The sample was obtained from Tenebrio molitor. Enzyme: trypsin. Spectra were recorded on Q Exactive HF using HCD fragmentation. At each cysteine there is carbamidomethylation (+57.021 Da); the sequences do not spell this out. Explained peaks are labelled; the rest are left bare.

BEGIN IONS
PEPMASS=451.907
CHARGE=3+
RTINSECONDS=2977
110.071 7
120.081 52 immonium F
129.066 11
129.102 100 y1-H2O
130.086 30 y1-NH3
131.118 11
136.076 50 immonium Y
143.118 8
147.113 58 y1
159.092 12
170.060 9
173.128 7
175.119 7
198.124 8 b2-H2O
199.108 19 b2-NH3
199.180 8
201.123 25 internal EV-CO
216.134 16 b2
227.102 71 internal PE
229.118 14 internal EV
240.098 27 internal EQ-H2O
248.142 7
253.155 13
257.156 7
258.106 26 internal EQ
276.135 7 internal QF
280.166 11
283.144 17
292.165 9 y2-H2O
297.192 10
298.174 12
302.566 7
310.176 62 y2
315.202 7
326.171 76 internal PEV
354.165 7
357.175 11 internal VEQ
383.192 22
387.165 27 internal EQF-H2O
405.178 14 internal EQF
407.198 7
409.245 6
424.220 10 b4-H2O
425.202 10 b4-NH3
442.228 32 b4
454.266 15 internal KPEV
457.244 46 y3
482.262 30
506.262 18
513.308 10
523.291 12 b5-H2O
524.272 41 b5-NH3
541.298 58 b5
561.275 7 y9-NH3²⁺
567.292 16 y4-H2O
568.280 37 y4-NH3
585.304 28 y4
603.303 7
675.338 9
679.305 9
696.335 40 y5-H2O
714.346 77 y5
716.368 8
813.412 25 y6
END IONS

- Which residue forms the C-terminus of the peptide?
  K, that is, lysine.

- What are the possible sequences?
  * SKPEVVEQFYK (prob. 0.99)

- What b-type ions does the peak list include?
  b2, b4 and b5.

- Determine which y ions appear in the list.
  y1, y2, y3, y4, y5 and y6.